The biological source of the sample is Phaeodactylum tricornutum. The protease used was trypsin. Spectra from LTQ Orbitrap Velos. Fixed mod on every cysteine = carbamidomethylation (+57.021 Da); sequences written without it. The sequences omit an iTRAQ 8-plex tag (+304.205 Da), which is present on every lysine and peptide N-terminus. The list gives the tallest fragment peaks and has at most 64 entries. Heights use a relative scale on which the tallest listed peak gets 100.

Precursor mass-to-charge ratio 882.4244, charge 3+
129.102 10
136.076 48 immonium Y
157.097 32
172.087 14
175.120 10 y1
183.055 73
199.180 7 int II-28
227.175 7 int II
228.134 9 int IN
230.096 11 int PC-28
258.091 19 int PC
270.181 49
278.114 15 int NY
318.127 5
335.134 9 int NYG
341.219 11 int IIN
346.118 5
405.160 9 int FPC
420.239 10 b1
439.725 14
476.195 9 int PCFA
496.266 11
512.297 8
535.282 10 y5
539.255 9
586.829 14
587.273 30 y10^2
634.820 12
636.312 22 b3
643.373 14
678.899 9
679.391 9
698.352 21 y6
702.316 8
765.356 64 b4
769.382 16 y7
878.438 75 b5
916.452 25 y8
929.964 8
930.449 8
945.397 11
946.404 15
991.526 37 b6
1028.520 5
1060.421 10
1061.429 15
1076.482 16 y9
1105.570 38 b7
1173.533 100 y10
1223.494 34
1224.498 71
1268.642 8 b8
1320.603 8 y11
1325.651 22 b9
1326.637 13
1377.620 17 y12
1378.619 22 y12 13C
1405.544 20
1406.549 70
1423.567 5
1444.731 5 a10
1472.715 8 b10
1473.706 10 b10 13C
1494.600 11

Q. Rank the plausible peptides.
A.
1. DTDEIINYGFPCFAYSTTAR [high]

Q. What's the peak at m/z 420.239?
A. m/z 420.239 is identified as b1, representing the first residue (D), charge 1+.